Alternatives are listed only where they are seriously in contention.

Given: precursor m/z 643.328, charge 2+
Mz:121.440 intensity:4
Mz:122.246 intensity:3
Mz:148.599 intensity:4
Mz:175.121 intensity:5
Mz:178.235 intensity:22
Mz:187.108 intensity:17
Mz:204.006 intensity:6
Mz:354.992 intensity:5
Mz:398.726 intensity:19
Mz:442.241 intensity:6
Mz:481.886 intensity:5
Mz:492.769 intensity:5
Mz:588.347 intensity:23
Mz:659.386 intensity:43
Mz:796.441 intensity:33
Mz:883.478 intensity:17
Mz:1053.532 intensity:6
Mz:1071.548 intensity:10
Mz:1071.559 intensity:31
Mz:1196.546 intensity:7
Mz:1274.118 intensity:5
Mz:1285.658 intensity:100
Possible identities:
1) DVSTSHAAAATVR | almost certain
Modifications: none
Molecular formula: C52H88N18O20
Monoisotopic mass: 1284.6422 Da
Bonds covered: 7 of 12
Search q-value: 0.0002
Observed mass: 1284.641 Da
Residues the ladder does not order: D1-V2, A8-V12
Interpreted peaks:
175.12,y1
187.11,a2
398.73,y8++
442.24,y9++
492.77,y10++
588.35,y6
659.39,y7
796.44,y8
883.48,y9
1053.53,y11-H2O
1071.56,y11
1285.66,precursor

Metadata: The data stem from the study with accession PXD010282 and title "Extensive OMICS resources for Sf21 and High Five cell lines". Species in the dataset: Spodoptera frugiperda and Trichoplusia ni. Sample details: strain: High Five; material: cells; extract: tryptic peptides, high pH reversed-phase prefractionated; method: MaxQuant Andromeda peak list, HCD FTMS. Enzyme: trypsin. Charge deconvolution was applied to those fragments whose charge was readable.